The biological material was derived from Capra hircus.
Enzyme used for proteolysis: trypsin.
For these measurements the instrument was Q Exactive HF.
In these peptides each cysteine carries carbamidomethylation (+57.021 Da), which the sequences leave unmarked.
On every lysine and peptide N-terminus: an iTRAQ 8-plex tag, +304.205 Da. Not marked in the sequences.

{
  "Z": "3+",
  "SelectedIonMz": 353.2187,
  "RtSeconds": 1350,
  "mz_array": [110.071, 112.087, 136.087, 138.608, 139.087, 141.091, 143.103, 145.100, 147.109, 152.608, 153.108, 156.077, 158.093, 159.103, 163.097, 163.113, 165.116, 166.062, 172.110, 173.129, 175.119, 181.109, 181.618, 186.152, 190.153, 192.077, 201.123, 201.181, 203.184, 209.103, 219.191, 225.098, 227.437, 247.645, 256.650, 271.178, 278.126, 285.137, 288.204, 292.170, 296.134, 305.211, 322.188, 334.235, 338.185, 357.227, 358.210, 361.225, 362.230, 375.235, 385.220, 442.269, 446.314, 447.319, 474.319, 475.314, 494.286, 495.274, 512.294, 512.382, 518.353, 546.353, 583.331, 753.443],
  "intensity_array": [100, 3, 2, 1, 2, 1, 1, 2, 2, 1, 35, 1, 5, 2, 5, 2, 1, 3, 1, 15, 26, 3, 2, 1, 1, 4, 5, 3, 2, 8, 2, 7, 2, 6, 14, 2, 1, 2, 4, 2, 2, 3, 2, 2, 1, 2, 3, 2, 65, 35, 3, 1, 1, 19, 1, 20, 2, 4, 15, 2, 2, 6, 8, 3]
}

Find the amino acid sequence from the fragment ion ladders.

The precursor has m/z 353.2187 and charge 3+, which gives a neutral mass of 1056.634 Da.

y ions, from the C-terminus, starting at water plus a proton (19.018):
y1 175.119: +156.101 = R
y2 288.204: +113.085 = L/I
y3 375.235: +87.031 = S
y4 512.294: +137.059 = H
y5 583.331: +71.037 = A
From the last y ion up to MH+: 474.31 = a gap that fits A + V, or G + L/I, after taking off the terminal +304.21 (order open)

We read the b series from the N-terminus, starting from a proton (1.007):
b1 362.230: +361.223 = G with the terminal +304.21
b2 475.314: +113.084 = L/I
b3 546.353: +71.039 = A

Assigned peptide GLAHSIR, theoretical mass 1056.635 Da. Note that the steps do not separate L from I.

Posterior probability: 99%
Peak identities:
175.119: y1
288.204: y2
375.235: y3
512.294: y4
256.650: y4(2+)
583.331: y5
292.170: y5(2+)
362.230: b1
475.314: b2
546.353: b3
442.269: b6(2+)
158.093: y1-NH3
271.178: y2-NH3
357.227: y3-H2O
358.210: y3-NH3
494.286: y4-H2O
247.645: y4-H2O(2+)
447.319: a2
173.129: int(SI-CO)
181.109: int(AH-CO)
201.123: int(SI)
209.103: int(AH)
225.098: int(HS)
278.126: int(AHS-H2O)
296.134: int(AHS)
322.188: int(LAH)
338.185: int(HSI)
110.071: immonium H
112.087: immonium R-NH3
305.211: whole tag